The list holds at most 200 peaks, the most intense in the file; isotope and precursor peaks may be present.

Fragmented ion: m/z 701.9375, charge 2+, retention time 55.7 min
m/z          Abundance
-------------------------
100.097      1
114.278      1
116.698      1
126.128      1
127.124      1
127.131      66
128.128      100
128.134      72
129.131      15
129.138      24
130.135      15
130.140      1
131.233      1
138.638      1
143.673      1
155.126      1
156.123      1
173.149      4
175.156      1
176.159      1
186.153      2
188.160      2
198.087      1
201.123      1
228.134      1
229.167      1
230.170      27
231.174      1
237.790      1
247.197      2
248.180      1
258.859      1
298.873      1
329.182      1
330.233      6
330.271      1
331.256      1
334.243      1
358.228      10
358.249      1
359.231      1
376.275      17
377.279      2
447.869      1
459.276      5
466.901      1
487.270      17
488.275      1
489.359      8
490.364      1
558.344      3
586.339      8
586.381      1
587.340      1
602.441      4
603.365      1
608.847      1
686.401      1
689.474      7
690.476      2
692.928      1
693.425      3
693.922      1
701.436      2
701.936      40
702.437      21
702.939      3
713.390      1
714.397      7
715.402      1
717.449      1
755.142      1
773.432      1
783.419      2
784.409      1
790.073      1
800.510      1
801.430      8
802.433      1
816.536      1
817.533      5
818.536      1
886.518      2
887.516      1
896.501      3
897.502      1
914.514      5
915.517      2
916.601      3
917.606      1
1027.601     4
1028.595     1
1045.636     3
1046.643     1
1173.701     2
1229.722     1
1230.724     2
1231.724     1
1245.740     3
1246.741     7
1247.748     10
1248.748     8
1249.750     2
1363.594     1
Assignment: [+229.1629]-QEVQSLIK[+229.1629], probability 0.99
Formula: C57[13C]8H113N13[15N]2O18
Monoisotopic mass: 1401.8597 Da
Precursor error: +0.5 ppm
Share of listed intensity explained: 88%
Protein match: Dihydropyrimidinase like 3 (DPYSL3, A0A5F9DCV7)
Position in protein: 264-271
Protein's organism: Oryctolagus cuniculus
Precursor neutral mass: 1401.860 Da
Order not shown by the fragments: none
Annotation: reporter = 128.128 | reporter = 128.134 | reporter = 127.131 | p^2 = 701.936 | intact tag = 230.170 | reporter = 129.138 | p^2 isotope = 702.437 | b2 = 487.270 | y1 = 376.275 | reporter = 129.131 | reporter = 130.135 | b1 = 358.228 | b5 = 801.430 | y2 = 489.359 | b3 = 586.339 | y4 = 689.474 | b4 = 714.397 | a1 = 330.233 | b6 = 914.514 | a2 = 459.276 | y5 = 817.533 | b7 = 1027.601 | y3 = 602.441 | b6-H2O = 896.501 | y7 = 1045.636 | p-NH3^2 = 693.425 | y6 = 916.601 | p^2 2nd isotope = 702.939 | a3 = 558.344 | a6 = 886.518 | y1 isotope = 377.279 | b5-H2O = 783.419 | b6 isotope = 915.517 | y4 isotope = 690.476 | y7 isotope = 1046.643 | b2 isotope = 488.275 | y5-NH3 = 800.510 | p-NH3^2 isotope = 693.922 | b5 isotope = 802.433 | b4 isotope = 715.402 | p-H2O^2 = 692.928 | b3 isotope = 587.340 | reporter = 127.124 | b6-H2O isotope = 897.502 | reporter = 130.140 | b1 isotope = 359.231 | a5 = 773.432 | intact tag isotope = 231.174 | y6 isotope = 917.606 | int(QSL) = 329.182 | a4 = 686.401 | a6 isotope = 887.516 | int(VQ) = 228.134 | y5 isotope = 818.536 | y2 isotope = 490.364 | reporter = 126.128 | int(SL) = 201.123 | b5-NH3 = 784.409

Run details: The sample analysed here came from Oryctolagus cuniculus. Recorded for this sample: strain: New Zealand White; material: left ventricular myocardium; tmt channels: daunorubicin-treated and saline control, 3 animals each. Protease for the digest: trypsin. Spectra from Q Exactive, fragmentation method HCD.